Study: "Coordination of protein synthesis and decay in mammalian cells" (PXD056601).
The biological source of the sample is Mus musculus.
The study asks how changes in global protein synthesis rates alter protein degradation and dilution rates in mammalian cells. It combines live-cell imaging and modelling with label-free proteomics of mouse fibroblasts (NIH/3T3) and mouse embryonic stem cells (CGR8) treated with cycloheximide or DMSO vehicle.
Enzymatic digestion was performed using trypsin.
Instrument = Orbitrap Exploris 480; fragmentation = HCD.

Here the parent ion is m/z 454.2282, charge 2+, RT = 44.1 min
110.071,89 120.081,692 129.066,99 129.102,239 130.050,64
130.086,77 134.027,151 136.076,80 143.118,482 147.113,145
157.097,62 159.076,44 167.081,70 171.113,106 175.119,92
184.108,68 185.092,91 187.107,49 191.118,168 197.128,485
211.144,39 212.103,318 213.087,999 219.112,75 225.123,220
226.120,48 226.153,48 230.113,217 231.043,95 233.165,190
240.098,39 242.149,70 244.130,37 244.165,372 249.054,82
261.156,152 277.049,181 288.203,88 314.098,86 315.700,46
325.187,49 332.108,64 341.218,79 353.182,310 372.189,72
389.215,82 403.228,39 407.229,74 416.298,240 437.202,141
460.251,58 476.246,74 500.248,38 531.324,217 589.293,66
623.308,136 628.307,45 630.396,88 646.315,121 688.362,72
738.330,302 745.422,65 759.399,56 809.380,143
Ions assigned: 147.113 -> y1 +K, 242.149 -> b2 +QI, 389.215 -> b3 +F, 646.315 -> b5 +QE, 129.102 -> y1-H2O, 130.086 -> y1-NH3, 244.130 -> y2-H2O, 225.123 -> b2-NH3, 372.189 -> b3-NH3, 500.248 -> b4-NH3, 628.307 -> b5-H2O, 120.081 -> Imm-F
Putative IDs: {"QIFQEDK": 0.45, "QIFEENK": 0.45}
Different peptides fit this precursor.
Measured neutral mass: 906.442 Da